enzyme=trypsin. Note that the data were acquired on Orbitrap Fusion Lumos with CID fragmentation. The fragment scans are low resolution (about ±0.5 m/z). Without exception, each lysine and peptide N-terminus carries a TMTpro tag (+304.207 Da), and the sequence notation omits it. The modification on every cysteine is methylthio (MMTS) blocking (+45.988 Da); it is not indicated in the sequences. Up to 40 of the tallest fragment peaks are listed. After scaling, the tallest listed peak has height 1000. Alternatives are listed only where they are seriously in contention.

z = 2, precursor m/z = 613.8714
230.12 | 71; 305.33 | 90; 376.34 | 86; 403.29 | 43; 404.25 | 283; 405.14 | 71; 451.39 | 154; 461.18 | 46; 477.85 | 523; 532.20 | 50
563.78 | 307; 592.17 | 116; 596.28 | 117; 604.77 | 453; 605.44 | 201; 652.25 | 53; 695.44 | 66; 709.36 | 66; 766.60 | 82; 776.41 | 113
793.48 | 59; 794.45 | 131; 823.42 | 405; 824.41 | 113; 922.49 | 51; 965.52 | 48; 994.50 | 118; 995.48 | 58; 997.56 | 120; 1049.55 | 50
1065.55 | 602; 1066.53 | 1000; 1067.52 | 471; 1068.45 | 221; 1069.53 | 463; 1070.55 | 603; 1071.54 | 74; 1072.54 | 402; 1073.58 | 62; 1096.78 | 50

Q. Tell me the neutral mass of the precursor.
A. 1225.728 Da; that is (m/z − 1.00728) times 2.

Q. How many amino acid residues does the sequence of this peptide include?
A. 8 residues.

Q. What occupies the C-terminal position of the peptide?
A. Lysine [K].

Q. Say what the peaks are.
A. prec-H2O^2+ (604.77), y7 (823.42), b1 (404.25), y1 (451.39), b7 (776.41), y7 13C (824.41), a1 (376.34), y6 (766.60), b1 13C (405.14), y5 (709.36), y4 (652.25), b2 (461.18), y7-H2O^2+ (403.29)

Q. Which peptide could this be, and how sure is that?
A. {"VGGGGGSK": "high, 90%", "VGGNGSK": "very low, 5%"}

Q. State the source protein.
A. AP-1 complex-associated regulatory protein (AP1AR, Q63HQ0), residues 23 to 30.

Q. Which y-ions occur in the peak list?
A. y1, y4, y5, y6 and y7.

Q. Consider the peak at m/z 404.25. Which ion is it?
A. The signal at m/z 404.25 corresponds to b1, namely the first residue (V), charge 1+.